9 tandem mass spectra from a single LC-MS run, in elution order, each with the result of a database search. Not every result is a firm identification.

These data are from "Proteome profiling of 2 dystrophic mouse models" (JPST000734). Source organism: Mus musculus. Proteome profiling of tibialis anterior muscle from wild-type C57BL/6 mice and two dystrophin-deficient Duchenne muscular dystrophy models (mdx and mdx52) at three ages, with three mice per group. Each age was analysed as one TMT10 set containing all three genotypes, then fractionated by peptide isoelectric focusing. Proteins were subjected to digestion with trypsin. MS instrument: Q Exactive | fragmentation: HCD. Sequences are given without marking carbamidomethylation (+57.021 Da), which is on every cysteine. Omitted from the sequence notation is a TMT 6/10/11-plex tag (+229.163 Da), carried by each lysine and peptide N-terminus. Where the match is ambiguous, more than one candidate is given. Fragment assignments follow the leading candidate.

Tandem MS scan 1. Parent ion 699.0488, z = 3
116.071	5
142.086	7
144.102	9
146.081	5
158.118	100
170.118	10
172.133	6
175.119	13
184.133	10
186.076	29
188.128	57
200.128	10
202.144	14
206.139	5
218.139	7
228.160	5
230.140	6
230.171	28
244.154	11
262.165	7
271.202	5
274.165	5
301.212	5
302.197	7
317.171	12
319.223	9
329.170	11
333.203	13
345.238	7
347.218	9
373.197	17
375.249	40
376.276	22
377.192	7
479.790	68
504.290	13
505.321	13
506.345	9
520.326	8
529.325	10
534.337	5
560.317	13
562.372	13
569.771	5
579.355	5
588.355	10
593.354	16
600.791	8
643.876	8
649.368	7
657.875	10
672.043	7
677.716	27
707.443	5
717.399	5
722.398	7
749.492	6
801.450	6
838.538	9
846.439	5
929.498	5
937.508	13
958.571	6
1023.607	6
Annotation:
376.28 y1
505.32 y2
958.57 b4
479.79 b4(2+)
529.33 b5(2+)
593.35 b6(2+)
657.88 b7(2+)
722.40 b8(2+)
244.15 y2-18(2+)
588.36 y3-64
717.40 y4-64
846.44 y5-64
649.37 b7-17(2+)
677.72 prec-64(3+)
230.17 tag ion
Suggested sequence: KQQDVQEEM[Oxidation]EK
Probability: 99%
Elemental formula: C80[13C]12H154N19[15N]3O30S; Explained intensity: 29%; Bonds covered: 7 of 10; Species: Mus musculus

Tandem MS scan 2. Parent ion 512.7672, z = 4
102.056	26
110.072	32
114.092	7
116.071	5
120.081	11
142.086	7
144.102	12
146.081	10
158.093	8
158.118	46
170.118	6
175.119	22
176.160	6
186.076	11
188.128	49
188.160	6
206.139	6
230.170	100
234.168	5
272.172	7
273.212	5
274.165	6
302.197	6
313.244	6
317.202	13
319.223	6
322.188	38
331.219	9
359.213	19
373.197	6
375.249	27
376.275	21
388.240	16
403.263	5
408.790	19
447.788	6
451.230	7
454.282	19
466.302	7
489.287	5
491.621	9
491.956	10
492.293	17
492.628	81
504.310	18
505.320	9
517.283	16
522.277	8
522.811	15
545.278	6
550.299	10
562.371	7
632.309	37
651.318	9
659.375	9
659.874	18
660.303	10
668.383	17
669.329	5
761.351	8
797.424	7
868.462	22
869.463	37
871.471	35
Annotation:
175.12 y1
322.19 y2
451.23 y3
550.30 y4
454.28 y5(2+)
522.81 y6(2+)
317.20 b1
388.24 b2
517.28 b3
632.31 b4
761.35 b5
158.09 y1-17
489.29 a3
102.06 immonium E
110.07 immonium H
120.08 immonium F
230.17 tag ion
Suggested sequence: SAEDENEHKVEFR
Probability: 99%
Elemental formula: C82[13C]8H140N22[15N]2O30; Explained intensity: 36%; Bonds covered: 11 of 12; Species: Mus musculus

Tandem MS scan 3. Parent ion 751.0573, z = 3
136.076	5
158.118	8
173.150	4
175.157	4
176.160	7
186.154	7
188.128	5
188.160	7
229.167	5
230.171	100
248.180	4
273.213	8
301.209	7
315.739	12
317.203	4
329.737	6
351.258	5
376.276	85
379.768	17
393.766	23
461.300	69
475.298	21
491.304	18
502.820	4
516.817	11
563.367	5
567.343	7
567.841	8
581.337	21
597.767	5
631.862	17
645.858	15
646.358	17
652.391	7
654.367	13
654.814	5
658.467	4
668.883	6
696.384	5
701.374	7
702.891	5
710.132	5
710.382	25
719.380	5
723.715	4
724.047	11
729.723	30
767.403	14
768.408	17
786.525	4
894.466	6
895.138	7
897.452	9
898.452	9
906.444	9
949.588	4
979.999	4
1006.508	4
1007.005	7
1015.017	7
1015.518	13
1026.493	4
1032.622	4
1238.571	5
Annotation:
376.28 y1
491.30 y2
654.37 y3
768.41 y4
897.45 y5
1026.49 y6
301.21 b1
658.47 b2
329.74 b2(2+)
786.53 b3
393.77 b3(2+)
949.59 b4
475.30 b4(2+)
1238.57 y8-64
1032.62 b5-64
273.21 a1
729.72 prec-64(3+)
136.08 immonium Y
230.17 tag ion
898.45 y5+i
Suggested sequence: AKQYM[Oxidation]EEENYDK
Probability: 99%
Elemental formula: C90[13C]12H158N19[15N]3O32S; Explained intensity: 47%; Bonds covered: 10 of 11

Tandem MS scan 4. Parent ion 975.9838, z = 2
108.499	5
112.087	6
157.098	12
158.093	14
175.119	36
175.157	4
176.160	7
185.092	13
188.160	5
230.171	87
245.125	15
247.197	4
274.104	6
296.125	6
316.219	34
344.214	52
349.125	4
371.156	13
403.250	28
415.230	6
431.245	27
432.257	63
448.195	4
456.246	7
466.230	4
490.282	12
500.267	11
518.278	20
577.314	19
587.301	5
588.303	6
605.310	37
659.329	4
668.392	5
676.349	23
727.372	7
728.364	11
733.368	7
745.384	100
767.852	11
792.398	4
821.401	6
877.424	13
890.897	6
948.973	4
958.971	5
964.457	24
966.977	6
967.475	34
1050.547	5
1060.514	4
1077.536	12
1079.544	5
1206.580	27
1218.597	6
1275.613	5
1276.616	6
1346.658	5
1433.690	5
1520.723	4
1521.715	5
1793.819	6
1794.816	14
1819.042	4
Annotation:
175.12 y1
432.26 y4
745.38 y7
1218.60 y12
1275.61 y13
1346.66 y14
1433.69 y15
1520.72 y16
344.21 b1
431.25 b2
518.28 b3
605.31 b4
676.35 b5
733.37 b6
877.42 b8
964.46 b9
1077.54 b10
1206.58 b11
158.09 y1-17
245.13 y2-17
415.23 y4-17
727.37 y7-18
728.36 y7-17
500.27 b3-18
587.30 b4-18
1060.51 b10-17
316.22 a1
403.25 a2
490.28 a3
577.31 a4
966.98 prec-18(2+)
967.48 prec-17(2+)
157.10 internal PS-28
185.09 internal PS
274.10 internal SEG
371.16 internal PSEG
112.09 immonium R-17
230.17 tag ion
1276.62 y13+i
1521.72 y16+i
Suggested sequence: NSSSAGSGSLEPSEGLSR
Probability: 99%
Elemental formula: C75[13C]4H132N23[15N]O33; Explained intensity: 86%; Bonds covered: 12 of 17; Species: Mus musculus

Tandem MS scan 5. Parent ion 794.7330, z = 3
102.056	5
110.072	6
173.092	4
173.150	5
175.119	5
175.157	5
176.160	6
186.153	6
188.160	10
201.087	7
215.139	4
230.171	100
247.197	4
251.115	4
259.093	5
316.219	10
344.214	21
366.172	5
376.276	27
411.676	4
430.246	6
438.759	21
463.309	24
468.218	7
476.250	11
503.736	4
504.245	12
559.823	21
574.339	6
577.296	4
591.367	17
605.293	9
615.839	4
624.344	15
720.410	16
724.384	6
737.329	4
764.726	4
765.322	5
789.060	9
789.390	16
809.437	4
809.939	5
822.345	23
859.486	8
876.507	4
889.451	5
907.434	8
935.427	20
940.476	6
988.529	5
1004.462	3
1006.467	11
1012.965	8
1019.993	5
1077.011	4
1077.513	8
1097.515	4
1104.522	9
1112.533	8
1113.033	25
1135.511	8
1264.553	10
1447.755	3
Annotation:
376.28 y1
463.31 y2
591.37 y3
720.41 y4
876.51 y5
438.76 y5(2+)
559.82 y7(2+)
624.34 y8(2+)
1447.76 y10
724.38 y10(2+)
809.44 y12(2+)
889.45 y13(2+)
1019.99 y15(2+)
344.21 b1
504.25 b2
605.29 b3
765.32 b4
822.35 b5
935.43 b6
1006.47 b7
1135.51 b8
1264.55 b9
574.34 y3-17
859.49 y5-17
430.25 y5-17(2+)
988.53 y6-17
316.22 a1
476.25 a2
577.30 a3
737.33 a4
907.43 a6
789.06 prec-17(3+)
173.09 internal AE-28
201.09 internal AE
259.09 internal EE
102.06 immonium E
230.17 tag ion
789.39 prec-17(3+)+i
809.94 y12(2+)+i
Suggested sequence: NCTCGLAEELEREQSK
Probability: 99%
Elemental formula: C91[13C]8H166N26[15N]2O35S2; Explained intensity: 76%; Bonds covered: 14 of 15; Species: Mus musculus

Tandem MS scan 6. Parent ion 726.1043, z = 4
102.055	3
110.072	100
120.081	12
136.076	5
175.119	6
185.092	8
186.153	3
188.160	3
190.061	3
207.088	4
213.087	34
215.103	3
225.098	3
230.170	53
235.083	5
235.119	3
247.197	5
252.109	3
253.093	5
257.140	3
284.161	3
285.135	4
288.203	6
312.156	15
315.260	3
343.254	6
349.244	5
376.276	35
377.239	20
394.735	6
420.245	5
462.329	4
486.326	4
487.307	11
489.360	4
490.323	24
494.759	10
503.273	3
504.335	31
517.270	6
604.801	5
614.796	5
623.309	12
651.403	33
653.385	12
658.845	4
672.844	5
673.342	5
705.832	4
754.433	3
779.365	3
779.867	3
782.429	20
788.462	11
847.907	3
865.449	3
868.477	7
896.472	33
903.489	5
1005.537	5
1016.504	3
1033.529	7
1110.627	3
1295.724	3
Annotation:
376.28 y1
504.34 y2
651.40 y3
788.46 y4
394.74 y4(2+)
903.49 y5
604.80 y8(2+)
705.83 y10(2+)
779.37 y11(2+)
377.24 b1
490.32 b2
653.39 b3
782.43 b4
896.47 b5
1033.53 b6
517.27 b6(2+)
623.31 b8(2+)
672.84 b9(2+)
486.33 y2-18
487.31 y2-17
1016.50 b6-17
614.80 b8-17(2+)
349.24 a1
462.33 a2
754.43 a4
868.48 a5
1005.54 a6
185.09 internal PD-28
213.09 internal PD
215.10 internal DV
225.10 internal DH-28
235.12 internal HP
252.11 internal NH
253.09 internal DH
257.14 internal HF-28
285.14 internal HF
312.16 internal PDV
102.06 immonium E
110.07 immonium H
120.08 immonium F
136.08 immonium Y
230.17 tag ion
673.34 b9(2+)+i
779.87 y11(2+)+i
Suggested sequence: FIYENHPDVFSDSSMDHFQK
Probability: 99%
Elemental formula: C126[13C]8H191N29[15N]2O39S; Explained intensity: 87%; Bonds covered: 15 of 19; Species: Mus musculus

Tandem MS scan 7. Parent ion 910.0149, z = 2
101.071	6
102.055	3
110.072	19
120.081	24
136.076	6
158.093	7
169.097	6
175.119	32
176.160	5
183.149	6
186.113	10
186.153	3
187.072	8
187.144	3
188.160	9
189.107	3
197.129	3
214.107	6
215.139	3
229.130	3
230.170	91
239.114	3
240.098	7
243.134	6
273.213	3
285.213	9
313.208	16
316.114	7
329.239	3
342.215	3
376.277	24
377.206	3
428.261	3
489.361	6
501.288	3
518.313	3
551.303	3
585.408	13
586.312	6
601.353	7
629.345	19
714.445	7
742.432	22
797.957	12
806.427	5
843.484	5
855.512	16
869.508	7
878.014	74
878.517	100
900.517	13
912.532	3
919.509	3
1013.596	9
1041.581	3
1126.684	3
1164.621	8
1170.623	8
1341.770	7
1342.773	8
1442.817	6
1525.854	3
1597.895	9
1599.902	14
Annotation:
175.12 y1
585.41 y5
714.45 y6
843.48 y7
900.52 y8
1013.60 y9
1126.68 y10
1341.77 y12
1442.82 y13
377.21 b1
806.43 b5
919.51 b6
158.09 y1-17
229.13 y2-17
342.22 y3-17
501.29 b3-64
629.35 b4-64
742.43 b5-64
855.51 b6-64
912.53 b7-64
1041.58 b8-64
1170.62 b9-64
878.01 prec-64(2+)
101.07 immonium Q
102.06 immonium E
230.17 tag ion
878.52 prec-64(2+)+i
1342.77 y12+i
Suggested sequence: M[Oxidation]TSQLLGEELLLAR
Probability: 99%
Elemental formula: C76[13C]4H140N19[15N]O25S; Explained intensity: 64%; Bonds covered: 9 of 13; Species: Mus musculus

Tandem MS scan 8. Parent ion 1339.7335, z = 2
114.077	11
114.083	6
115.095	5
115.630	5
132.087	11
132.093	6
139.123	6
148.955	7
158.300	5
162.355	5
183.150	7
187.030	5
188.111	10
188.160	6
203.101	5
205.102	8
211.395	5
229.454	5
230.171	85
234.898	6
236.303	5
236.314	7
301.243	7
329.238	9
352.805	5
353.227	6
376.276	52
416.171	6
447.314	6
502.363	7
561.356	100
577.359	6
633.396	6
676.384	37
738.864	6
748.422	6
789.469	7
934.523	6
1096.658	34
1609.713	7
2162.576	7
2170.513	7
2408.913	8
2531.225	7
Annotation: no ion series assigned
Suggested sequence: unassigned

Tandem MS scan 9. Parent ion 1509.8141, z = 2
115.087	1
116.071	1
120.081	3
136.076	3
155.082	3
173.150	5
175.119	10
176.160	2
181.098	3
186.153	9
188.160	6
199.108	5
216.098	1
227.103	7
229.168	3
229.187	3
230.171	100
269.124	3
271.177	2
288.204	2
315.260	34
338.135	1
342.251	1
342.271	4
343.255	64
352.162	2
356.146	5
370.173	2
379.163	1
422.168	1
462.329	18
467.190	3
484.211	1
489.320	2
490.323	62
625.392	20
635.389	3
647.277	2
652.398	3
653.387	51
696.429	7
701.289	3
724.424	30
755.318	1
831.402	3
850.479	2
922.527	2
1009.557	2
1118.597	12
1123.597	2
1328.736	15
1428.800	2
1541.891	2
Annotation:
175.12 y1
288.20 y2
635.39 y5
850.48 y7
1118.60 y10
1328.74 y12
343.26 b1
490.32 b2
653.39 b3
724.42 b4
922.53 b6
1009.56 b7
1123.60 b9
271.18 y2-17
315.26 a1
462.33 a2
625.39 a3
696.43 a4
155.08 internal GP
181.10 internal PT-18
199.11 internal PT
216.10 internal NT
227.10 internal PE
269.12 internal PGN
338.14 internal PEE-18
356.15 internal PEE
370.17 internal PGNT
379.16 internal TNY
647.28 internal PGNTNY
120.08 immonium F
136.08 immonium Y
230.17 tag ion
Suggested sequence: LFYAPTSGGPEELVPIPGNTNYAILR
Probability: 99%
Elemental formula: C137[13C]4H217N32[15N]O40; Explained intensity: 90%; Bonds covered: 13 of 25; Species: Mus musculus